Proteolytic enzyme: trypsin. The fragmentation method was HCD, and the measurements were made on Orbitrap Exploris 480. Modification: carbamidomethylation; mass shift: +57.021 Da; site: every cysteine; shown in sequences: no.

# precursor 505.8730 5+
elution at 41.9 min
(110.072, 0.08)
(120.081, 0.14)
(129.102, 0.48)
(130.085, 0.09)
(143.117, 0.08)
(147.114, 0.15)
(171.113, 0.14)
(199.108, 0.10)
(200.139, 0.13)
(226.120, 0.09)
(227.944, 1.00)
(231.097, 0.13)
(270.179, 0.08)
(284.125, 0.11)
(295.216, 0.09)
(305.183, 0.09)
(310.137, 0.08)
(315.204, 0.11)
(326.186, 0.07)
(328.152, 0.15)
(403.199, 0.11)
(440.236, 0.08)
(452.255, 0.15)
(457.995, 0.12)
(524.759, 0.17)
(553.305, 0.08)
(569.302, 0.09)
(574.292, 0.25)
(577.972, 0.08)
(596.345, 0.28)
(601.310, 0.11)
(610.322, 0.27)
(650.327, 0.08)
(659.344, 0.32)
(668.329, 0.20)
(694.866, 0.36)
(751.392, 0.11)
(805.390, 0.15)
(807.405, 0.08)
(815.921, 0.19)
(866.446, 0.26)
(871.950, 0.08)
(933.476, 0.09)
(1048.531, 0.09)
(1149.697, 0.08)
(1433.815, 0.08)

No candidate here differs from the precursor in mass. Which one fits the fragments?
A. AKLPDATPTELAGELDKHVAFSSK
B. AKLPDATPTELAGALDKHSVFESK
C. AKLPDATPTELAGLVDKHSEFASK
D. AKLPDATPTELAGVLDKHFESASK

C fits best.

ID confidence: 99%
Peak identities: 129.102 = y1-H2O+ | 694.866 = y13++ | 659.344 = y12++ | 596.345 = b6+ | 610.322 = y17+++ | 866.446 = y16++ | 574.292 = y10++ | 668.329 = y6+ | 815.921 = y15++ | 524.759 = y9++ | 805.390 = y7+ | 452.255 = y4+ | 147.114 = y1+ | 328.152 = int(PTE) | 120.081 = imm(F) | 171.113 = int(GL) | 200.139 = b2+ | 231.097 = int(TE) | 284.125 = int(PDA) | 751.392 = y14++ | 403.199 = y7++ | 199.108 = int(TP) | 305.183 = y3+ | 569.302 = b11++ | 933.476 = y8+ | 130.085 = y1-NH3+ | 295.216 = b3-H2O+ | 650.327 = y6-H2O+ | 577.972 = y16+++ | 110.072 = imm(H) | 807.405 = y15-NH3++ | 143.117 = int(GL-CO)